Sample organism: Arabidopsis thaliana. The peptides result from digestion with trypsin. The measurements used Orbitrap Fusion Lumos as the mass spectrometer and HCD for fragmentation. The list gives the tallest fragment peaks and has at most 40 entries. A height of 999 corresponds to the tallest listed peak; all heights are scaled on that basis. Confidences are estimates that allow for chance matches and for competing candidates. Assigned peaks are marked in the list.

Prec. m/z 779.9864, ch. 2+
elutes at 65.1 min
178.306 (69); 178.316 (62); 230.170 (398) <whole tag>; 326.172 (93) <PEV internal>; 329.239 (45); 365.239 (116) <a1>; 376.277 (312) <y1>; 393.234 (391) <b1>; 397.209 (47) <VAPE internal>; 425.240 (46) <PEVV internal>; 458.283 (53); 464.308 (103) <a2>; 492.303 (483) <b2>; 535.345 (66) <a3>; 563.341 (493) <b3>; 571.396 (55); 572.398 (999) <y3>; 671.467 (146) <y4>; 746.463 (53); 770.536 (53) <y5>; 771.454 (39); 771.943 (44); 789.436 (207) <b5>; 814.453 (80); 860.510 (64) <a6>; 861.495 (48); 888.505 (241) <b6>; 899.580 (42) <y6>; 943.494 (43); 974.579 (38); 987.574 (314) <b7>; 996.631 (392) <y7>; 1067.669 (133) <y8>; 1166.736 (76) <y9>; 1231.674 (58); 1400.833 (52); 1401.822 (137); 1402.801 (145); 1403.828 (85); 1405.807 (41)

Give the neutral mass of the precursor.
Neutral mass = 2 × (m/z − 1.00728) = 1557.958 Da.

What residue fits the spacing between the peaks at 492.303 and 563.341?
Difference 71.038, in line with alanine (A) (residue mass 71.037).

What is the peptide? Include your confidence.
1. [TMT6plex]-YVAPEVVPVK[TMT6plex]: 0.99
Probable second peptide in the scan: [TMT6plex]-VEQLDELQK[TMT6plex] (2+), giving 458.28 -> b2, 746.46 -> y4, 814.45 -> b5, 861.50 -> y5, 943.49 -> b6, 974.58 -> y6, 1231.67 -> y8